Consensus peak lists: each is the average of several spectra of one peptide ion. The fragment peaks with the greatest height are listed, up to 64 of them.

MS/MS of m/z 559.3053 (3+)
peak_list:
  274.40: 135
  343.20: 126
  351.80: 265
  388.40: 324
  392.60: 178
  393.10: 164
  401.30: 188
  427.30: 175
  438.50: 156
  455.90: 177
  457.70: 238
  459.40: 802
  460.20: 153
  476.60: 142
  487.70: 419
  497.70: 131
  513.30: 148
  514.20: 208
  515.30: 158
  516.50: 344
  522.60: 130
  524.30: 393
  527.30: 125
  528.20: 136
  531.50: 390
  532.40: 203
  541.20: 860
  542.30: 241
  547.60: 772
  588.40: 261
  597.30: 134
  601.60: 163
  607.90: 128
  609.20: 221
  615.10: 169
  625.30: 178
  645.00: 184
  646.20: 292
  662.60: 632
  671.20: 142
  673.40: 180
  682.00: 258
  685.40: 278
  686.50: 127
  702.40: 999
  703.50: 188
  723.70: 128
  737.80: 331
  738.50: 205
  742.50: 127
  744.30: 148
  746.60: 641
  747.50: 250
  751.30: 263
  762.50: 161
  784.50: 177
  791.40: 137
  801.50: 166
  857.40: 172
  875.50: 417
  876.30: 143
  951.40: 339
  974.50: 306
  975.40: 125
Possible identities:
#1 ALELSTFLVNEANVR (prob. 0.99)
Mods: none | Chemical formula: C74H122N20O24 | Matched intensity: 44% | Bond coverage: 12 of 14
Peak annotations: 274.40 -> y2, 388.40 -> y3, 401.30 -> y7^2+, 427.30 -> b4, 438.50 -> b8^2+, 459.40 -> y4, 460.20 -> y4 isotope, 487.70 -> b9^2+, 514.20 -> b5, 531.50 -> y9^2+, 588.40 -> y5, 597.30 -> b6-H2O, 625.30 -> y11^2+, 645.00 -> b12^2+, 682.00 -> y12^2+, 685.40 -> y6-NH3, 686.50 -> y6-NH3 isotope, 702.40 -> y6, 703.50 -> y6 isotope, 746.60 -> y13^2+, 762.50 -> b7, 801.50 -> y7, 875.50 -> b8, 974.50 -> b9, 975.40 -> b9 isotope

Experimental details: Organism: Schizosaccharomyces pombe. How were the ions fragmented? By CID. Fragment masses are of low resolution, good to about 0.5 m/z.